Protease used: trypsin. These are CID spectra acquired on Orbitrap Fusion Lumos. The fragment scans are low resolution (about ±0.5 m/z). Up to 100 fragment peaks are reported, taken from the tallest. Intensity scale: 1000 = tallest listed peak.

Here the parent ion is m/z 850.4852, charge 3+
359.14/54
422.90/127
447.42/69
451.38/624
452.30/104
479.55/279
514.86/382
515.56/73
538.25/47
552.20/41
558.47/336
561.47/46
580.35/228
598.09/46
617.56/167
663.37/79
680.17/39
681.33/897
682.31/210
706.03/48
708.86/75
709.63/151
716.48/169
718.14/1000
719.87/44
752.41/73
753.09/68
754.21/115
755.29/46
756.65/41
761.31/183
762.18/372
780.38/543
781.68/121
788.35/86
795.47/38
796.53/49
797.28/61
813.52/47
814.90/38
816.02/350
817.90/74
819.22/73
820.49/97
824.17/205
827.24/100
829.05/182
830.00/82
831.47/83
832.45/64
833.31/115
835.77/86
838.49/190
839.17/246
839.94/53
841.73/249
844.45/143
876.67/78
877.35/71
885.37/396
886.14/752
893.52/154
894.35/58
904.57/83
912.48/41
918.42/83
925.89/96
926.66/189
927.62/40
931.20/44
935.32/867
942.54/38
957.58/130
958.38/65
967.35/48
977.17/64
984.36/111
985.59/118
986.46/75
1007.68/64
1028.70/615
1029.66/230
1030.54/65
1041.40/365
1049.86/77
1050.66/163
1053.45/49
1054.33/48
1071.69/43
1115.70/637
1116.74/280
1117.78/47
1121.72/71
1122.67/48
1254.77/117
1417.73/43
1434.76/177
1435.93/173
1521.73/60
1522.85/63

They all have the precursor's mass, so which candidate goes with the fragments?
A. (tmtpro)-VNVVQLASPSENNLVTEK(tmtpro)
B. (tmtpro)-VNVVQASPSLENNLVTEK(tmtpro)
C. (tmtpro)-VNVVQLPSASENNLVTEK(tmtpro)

Candidate A: (tmtpro)-VNVVQLASPSENNLVTEK(tmtpro).

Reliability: firm, 99%
Ion assignments: 422.90 is b5++ | 447.42 is y5++ | 451.38 is y1+ | 452.30 is y1+ isotope | 479.55 is b6++ | 514.86 is b7++ | 558.47 is b8++ | 561.47 is y7++ | 580.35 is y2+ | 617.56 is b3+ | 663.37 is y3-H2O+ | 681.33 is y3+ | 682.31 is y3+ isotope | 716.48 is b4+ | 718.14 is y10++ | 761.31 is y11++ | 780.38 is y4+ | 829.05 is b13++ | 885.37 is b14++ | 893.52 is y5+ | 894.35 is y5+ isotope | 935.32 is b15++ | 957.58 is b6+ | 985.59 is b16++ | 1028.70 is b7+ | 1029.66 is b7+ isotope | 1041.40 is b17-H2O++ | 1115.70 is b8+ | 1116.74 is b8+ isotope | 1121.72 is y7+ | 1122.67 is y7+ isotope | 1434.76 is y10+ | 1435.93 is y10+ isotope | 1521.73 is y11+ | 1522.85 is y11+ isotope